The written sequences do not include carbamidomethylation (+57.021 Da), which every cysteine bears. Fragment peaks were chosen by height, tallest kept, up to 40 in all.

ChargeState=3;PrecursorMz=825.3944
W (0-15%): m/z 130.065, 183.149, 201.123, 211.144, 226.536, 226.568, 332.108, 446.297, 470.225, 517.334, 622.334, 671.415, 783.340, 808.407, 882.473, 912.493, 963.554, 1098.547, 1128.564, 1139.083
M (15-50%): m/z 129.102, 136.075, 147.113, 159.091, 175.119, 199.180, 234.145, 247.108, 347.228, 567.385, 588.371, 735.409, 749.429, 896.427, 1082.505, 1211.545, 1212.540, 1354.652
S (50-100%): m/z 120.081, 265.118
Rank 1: EYSGINHLWEFDTFM(ox)AAVLSK
Confidence in the match: 0.90
Close rivals: none found
Modified residues: oxidation on M15
Share of listed intensity explained: 65%
Backbone bonds with an ion: 9 of 20
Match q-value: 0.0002
Protein match: ABC-type sugar transport system, periplasmic component (Ferpe_0448, H9UAP5)
Protein positions: 172-192
Stretches of unproven order: E1-F11, D12-T13
Annotation:
120.081,F immonium
129.102,y1-H2O
136.075,Y immonium
147.113,y1
159.091,W immonium
201.123,int. LS
234.145,y2
265.118,a2
347.228,y3
446.297,y4
517.334,y5
588.371,y6
735.409,y7
783.340,b7-H2O
882.473,y8
896.427,b8-H2O
1082.505,b9-H2O
1098.547,y10
1211.545,b10-H2O
1212.540,b10-NH3

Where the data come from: The material is from Fervidobacterium pennivorans DSM 9078. Conditions of this sample: strain: DSM 9078; genome: CP003260. The proteins were cleaved with trypsin. Measured on Orbitrap Exploris 480.